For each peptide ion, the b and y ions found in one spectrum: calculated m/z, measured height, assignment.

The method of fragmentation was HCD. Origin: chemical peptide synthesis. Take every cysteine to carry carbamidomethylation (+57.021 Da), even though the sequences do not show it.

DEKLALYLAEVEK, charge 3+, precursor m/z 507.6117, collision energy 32
• 147.113|15 y1
• 245.077|4 b2
• 276.155|21 y2
• 288.155|2 y5^2
• 344.697|5 y6^2
• 373.172|5 b3
• 375.224|23 y3
• 486.256|18 b4
• 504.266|25 y4
• 557.293|34 b5
• 575.304|100 y5
• 638.879|1 y11^2
• 670.377|47 b6
• 688.388|59 y6
• 833.440|29 b7
• 851.451|21 y7
• 946.524|2 b8
• 964.535|2 y8

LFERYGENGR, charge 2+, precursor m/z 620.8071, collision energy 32
• 175.119|75 y1
• 261.160|36 b2
• 346.183|69 y3
• 426.210|91 y7^2
• 475.226|8 y4
• 490.731|17 y8^2
• 532.247|49 y5
• 546.303|30 b4
• 564.265|12 y9^2
• 695.311|100 y6
• 895.431|79 b7
• 1009.474|10 b8
• 1066.495|11 b9

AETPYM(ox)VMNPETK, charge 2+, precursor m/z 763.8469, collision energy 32
• 147.113|23 y1
• 201.087|84 b2
• 248.160|48 y2
• 302.135|22 b3
• 377.203|3 y3
• 474.256|77 y4
• 483.225|4 y8^2
• 564.757|12 y9^2
• 588.299|39 y5
• 613.283|100 y10^2
• 663.807|38 y11^2
• 709.286|3 b6
• 719.339|51 y6
• 818.408|52 y7
• 965.443|45 y8
• 1128.506|24 y9
• 1225.559|34 y10
• 1326.607|4 y11